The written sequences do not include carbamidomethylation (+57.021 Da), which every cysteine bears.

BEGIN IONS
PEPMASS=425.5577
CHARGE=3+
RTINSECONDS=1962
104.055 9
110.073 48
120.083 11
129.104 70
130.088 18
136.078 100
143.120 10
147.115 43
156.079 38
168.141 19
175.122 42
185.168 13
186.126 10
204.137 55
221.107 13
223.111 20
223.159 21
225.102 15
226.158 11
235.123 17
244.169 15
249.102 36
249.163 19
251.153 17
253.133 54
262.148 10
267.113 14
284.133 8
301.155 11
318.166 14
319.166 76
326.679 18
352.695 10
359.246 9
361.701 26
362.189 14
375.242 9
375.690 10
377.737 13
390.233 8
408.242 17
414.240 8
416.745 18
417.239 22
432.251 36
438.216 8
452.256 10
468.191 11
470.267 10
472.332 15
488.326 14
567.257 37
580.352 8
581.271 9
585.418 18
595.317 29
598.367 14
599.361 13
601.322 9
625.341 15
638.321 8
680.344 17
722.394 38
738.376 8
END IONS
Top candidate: VSHNELYIN(deam)GK
Certainty: 99%
Formula: C56H87N15O19
Theoretical neutral mass: 1273.6303 Da
Bond coverage: 7 of 10
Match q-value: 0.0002
Protein: Signal peptidase I (lepB, A0A1D2LFR5)
Location: 85-95
Measured neutral mass: 1273.651 Da
Identified fragments: 110.07 (imm(H)), 129.10 (y1-H2O), 130.09 (y1-NH3), 136.08 (imm(Y)), 147.12 (y1), 186.13 (y2-H2O), 204.14 (y2), 284.13 (b5++), 301.16 (y3-H2O), 319.17 (y3), 414.24 (y4-H2O), 432.25 (y4), 438.22 (b4), 468.19 (internal SHNE), 567.26 (b5), 595.32 (y5), 680.34 (b6)

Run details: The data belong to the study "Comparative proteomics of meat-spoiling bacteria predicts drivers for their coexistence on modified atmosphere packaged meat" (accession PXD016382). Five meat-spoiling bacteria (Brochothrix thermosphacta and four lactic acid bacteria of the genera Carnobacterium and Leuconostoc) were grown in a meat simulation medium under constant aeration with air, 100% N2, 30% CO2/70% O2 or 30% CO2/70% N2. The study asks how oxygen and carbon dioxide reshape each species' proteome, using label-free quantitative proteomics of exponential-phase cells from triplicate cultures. Conditions of this sample: material: bacterial cells; medium: meat simulation medium; time: exponential growth phase. The digesting enzyme was trypsin. Fragment spectra were generated by HCD and measured on Q Exactive HF-X.